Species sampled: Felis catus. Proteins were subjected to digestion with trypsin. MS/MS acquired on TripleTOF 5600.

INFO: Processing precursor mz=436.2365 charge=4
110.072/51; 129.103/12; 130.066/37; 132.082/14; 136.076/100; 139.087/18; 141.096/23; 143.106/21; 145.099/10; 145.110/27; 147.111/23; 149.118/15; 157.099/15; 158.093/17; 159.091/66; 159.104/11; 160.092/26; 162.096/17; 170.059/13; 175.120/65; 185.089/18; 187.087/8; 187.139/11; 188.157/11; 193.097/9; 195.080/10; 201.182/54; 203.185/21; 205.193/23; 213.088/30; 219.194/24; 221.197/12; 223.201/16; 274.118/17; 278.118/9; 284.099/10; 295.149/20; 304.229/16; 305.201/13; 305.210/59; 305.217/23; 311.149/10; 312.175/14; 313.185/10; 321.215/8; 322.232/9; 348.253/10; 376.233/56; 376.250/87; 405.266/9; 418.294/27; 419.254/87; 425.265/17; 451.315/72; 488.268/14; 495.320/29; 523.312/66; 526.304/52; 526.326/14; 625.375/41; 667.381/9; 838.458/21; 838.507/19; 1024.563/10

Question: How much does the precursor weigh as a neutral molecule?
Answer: (m/z − 1.00728) × 4 = 1740.917 Da.

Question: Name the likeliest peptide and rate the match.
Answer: [+304.2054]-NSPDWGGVVTLHR [almost certain]

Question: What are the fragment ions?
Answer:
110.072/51 immonium H; 129.103/12 ?; 130.066/37 ?; 132.082/14 ?; 136.076/100 ?; 139.087/18 ?; 141.096/23 ?; 143.106/21 ?; 145.099/10 ?; 145.110/27 ?; 147.111/23 ?; 149.118/15 ?; 157.099/15 ?; 158.093/17 y(1)-NH3; 159.091/66 immonium W; 159.104/11 ?; 160.092/26 ?; 162.096/17 ?; 170.059/13 ?; 175.120/65 y(1); 185.089/18 ?; 187.087/8 ?; 187.139/11 ?; 188.157/11 ?; 193.097/9 ?; 195.080/10 ?; 201.182/54 ?; 203.185/21 ?; 205.193/23 ?; 213.088/30 ?; 219.194/24 ?; 221.197/12 ?; 223.201/16 ?; 274.118/17 ?; 278.118/9 ?; 284.099/10 ?; 295.149/20 y(2)-NH3; 304.229/16 ?; 305.201/13 ?; 305.210/59 tag ion; 305.217/23 ?; 311.149/10 ?; 312.175/14 y(2); 313.185/10 GGVV internal; 321.215/8 ?; 322.232/9 ?; 348.253/10 ?; 376.233/56 ?; 376.250/87 ?; 405.266/9 ?; 418.294/27 ?; 419.254/87 b(1); 425.265/17 y(3); 451.315/72 ?; 488.268/14 b(2)-H2O; 495.320/29 ?; 523.312/66 ?; 526.304/52 y(4); 526.326/14 ?; 625.375/41 y(5); 667.381/9 ?; 838.458/21 ?; 838.507/19 ?; 1024.563/10 y(9)

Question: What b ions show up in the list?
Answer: b1.

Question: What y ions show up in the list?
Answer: y1, y2, y3, y4, y5 and y9.

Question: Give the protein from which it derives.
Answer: Prostaglandin E synthase 3 like (GFM2, A0ABI7WPD0), residues 591 to 603.